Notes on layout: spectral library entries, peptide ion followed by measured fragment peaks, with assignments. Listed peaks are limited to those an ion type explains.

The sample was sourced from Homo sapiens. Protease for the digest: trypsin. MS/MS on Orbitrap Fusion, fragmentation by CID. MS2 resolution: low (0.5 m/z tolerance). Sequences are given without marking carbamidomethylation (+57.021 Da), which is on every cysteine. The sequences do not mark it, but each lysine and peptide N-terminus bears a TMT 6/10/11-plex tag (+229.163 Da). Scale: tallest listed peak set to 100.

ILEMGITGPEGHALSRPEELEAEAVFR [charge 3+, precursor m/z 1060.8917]
<peaks>
* 585.44 / 26 <b3>
* 692.53 / 14 <y6>
* 716.38 / 11 <b4>
* 773.37 / 20 <b5>
* 897.18 / 44 <b23^3>
* 1097.76 / 39 <y20^2>
* 1124.36 / 48 <b19^2>
* 1147.93 / 52 <y21^2>
* 1233.24 / 72 <y23^2>
* 1244.95 / 59 <b21^2>
* 1289.54 / 50 <y11>
* 1298.81 / 61 <y24^2>
* 1363.03 / 25 <y25^2>
* 1419.65 / 100 <y26^2>
* 1445.56 / 20 <y12>
</peaks>
Certainty: high

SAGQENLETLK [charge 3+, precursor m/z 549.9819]
<peaks>
* 376.25 / 38 <y1>
* 377.26 / 3 <y1 13C>
* 465.37 / 13 <b7^2>
* 529.84 / 35 <b8^2>
* 538.16 / 4 <y7^2>
* 543.97 / 6 <prec-H2O^3>
* 590.29 / 20 <y3>
* 591.27 / 4 <y3 13C>
* 636.94 / 100 <b10^2>
* 719.40 / 9 <y4>
* 720.31 / 2 <y4 13C>
* 816.44 / 12 <b6>
* 817.42 / 3 <b6 13C>
* 929.50 / 7 <b7>
* 930.40 / 2 <b7 13C>
</peaks>
Certainty: fairly high

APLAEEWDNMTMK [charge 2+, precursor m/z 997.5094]
<peaks>
* 301.10 / 23 <b1>
* 376.15 / 26 <y1>
* 507.25 / 20 <y2>
* 511.23 / 28 <b3>
* 582.24 / 13 <b4>
* 608.32 / 34 <y3>
* 609.44 / 14 <y3 13C>
* 697.81 / 19 <y9-H2O^2>
* 711.28 / 26 <b5>
* 722.35 / 14 <y4-NH3>
* 739.27 / 28 <y4>
* 840.33 / 100 <b6>
* 841.39 / 23 <b6 13C>
* 853.39 / 87 <y5>
* 951.32 / 13 <y6-NH3>
* 968.52 / 35 <y6>
* 988.66 / 34 <prec-H2O^2>
* 1113.49 / 12 <a8>
* 1141.53 / 94 <b8>
* 1154.56 / 57 <y7>
* 1283.56 / 31 <y8>
* 1412.48 / 17 <y9>
* 1693.64 / 33 <y12>
</peaks>
Certainty: high

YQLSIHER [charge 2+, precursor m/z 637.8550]
<peaks>
* 304.08 / 5 <y2>
* 365.17 / 8 <a1>
* 393.12 / 28 <b1>
* 424.17 / 10 <y3-NH3>
* 441.20 / 11 <y3>
* 486.22 / 28 <b6^2>
* 493.26 / 5 <a2>
* 521.17 / 31 <b2>
* 550.75 / 39 <b7^2>
* 554.12 / 6 <y4>
* 617.32 / 14 <b3-NH3>
* 618.27 / 3 <b3-NH3 13C>
* 629.11 / 100 <prec-H2O^2>
* 641.31 / 12 <y5>
* 703.38 / 10 <b4-H2O>
* 721.34 / 19 <b4>
* 754.33 / 16 <y6>
* 755.18 / 9 <y6 13C>
* 816.46 / 24 <b5-H2O>
* 834.42 / 61 <b5>
* 835.26 / 7 <b5 13C>
* 864.44 / 4 <y7-H2O>
* 865.38 / 6 <y7-NH3>
* 866.25 / 4 <y7-NH3 13C>
* 882.37 / 29 <y7>
* 883.52 / 10 <y7 13C>
* 971.53 / 28 <b6>
* 972.42 / 6 <b6 13C>
* 1072.47 / 3 <a7>
* 1100.48 / 81 <b7>
* 1101.39 / 15 <b7 13C>
</peaks>
Certainty: high